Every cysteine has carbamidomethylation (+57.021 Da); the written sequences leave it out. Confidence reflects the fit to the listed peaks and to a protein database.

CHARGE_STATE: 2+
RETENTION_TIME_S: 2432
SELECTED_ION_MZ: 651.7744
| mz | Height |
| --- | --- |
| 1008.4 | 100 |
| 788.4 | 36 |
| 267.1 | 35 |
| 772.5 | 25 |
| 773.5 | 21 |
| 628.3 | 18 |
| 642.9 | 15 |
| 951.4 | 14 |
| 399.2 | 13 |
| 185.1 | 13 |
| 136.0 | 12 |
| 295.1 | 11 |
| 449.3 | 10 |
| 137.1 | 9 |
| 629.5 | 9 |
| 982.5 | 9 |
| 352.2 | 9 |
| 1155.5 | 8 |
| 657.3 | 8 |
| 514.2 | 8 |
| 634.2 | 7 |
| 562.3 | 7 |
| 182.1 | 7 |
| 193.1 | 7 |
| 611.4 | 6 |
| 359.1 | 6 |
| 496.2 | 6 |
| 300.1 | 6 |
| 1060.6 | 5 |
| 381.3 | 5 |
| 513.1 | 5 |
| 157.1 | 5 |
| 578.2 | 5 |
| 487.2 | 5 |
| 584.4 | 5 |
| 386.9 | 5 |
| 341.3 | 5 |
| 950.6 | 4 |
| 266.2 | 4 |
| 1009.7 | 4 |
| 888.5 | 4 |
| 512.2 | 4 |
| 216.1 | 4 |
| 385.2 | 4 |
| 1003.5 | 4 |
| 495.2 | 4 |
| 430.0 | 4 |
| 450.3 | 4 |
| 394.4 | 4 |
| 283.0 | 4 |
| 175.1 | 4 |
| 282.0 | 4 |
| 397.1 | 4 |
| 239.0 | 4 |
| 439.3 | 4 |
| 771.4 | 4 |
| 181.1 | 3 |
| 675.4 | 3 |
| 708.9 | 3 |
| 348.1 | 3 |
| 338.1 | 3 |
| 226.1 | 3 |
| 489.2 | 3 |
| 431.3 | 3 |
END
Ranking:
  FFGYCNDVDR[+10.0083] 99%
Chemical formula: C51[13C]6H77N11[15N]4O18S
Theoretical neutral mass: 1301.5374 Da
Mass error: -2.5 ppm
Share of listed intensity explained: 57%
Cleavages seen: 9 of 9
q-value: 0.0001
From protein: COX assembly mitochondrial protein 2 homolog (CMC2, Q9NRP2)
Location: 33-42
Organism: Homo sapiens
Measured neutral mass: 1301.534 Da
Residues the ladder does not order: none
Fragment ions: y_1 (185.1), y_2 (300.1), y_3 (399.2), y_4 (514.2), y_5 (628.3), y_6 (788.4), y_7 (951.4), y_8 (1008.4), y_9 (1155.5), y_9^2+ (578.2), b_2 (295.1), b_3 (352.2), b_5 (675.4), b_8 (1003.5), y_3-18 (381.3), b_5-18 (657.3), a_2 (267.1), a_4 (487.2), p-18^2+ (642.9), imm. Y (136.0)

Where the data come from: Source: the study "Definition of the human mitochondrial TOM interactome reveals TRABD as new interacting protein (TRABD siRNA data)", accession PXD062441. Material from Homo sapiens was analysed. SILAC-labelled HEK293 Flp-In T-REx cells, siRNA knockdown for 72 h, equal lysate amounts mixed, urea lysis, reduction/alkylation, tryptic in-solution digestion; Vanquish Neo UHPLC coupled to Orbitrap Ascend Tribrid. Proteolysis was carried out with trypsin. Which instrument and fragmentation? Orbitrap Ascend and HCD. Low-resolution MS/MS; allow 0.5 m/z on fragment masses.